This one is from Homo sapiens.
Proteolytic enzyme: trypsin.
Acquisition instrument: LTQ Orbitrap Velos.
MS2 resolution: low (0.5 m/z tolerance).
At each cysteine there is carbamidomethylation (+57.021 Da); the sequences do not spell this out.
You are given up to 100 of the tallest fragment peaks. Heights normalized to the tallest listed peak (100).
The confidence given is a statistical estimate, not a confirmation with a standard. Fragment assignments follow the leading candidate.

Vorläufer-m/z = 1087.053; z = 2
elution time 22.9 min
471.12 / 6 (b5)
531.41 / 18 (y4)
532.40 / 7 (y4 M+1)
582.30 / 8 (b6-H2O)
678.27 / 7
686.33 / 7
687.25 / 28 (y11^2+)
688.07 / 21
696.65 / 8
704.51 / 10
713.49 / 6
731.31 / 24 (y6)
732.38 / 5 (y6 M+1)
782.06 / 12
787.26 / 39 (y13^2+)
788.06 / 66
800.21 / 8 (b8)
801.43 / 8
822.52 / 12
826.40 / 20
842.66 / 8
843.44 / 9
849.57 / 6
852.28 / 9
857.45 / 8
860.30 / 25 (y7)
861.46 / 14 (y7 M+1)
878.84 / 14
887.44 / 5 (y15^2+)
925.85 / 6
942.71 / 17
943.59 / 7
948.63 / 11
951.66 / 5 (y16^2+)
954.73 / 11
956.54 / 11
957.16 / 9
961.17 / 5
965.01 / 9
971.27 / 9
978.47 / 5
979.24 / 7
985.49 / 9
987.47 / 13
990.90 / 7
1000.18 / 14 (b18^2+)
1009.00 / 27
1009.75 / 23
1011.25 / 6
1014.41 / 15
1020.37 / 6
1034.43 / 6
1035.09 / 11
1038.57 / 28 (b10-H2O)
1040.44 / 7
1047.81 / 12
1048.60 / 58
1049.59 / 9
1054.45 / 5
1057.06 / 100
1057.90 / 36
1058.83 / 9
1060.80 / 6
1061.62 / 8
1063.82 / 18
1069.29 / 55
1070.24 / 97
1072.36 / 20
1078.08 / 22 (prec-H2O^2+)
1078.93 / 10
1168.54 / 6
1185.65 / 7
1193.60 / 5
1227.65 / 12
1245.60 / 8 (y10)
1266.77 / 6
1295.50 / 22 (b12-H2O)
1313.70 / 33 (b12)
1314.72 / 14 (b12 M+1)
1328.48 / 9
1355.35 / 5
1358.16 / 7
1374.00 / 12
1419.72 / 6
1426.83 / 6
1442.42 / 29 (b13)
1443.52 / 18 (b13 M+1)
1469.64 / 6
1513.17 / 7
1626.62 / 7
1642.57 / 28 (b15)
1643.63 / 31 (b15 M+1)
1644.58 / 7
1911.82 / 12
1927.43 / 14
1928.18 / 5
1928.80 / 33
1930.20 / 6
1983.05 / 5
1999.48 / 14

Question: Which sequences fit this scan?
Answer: SLAQAEAEKQKEEAEREAR
Probability: 99%

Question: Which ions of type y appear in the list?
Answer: y4, y6, y7, y10, y11, y13, y15 and y16.

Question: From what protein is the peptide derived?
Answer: Plectin (PLEC, Q15149), residues 1793 to 1811.

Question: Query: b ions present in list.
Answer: b5, b8, b12, b13, b15 and b18.

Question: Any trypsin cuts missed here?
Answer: 3 found, after K9, K11 and R16.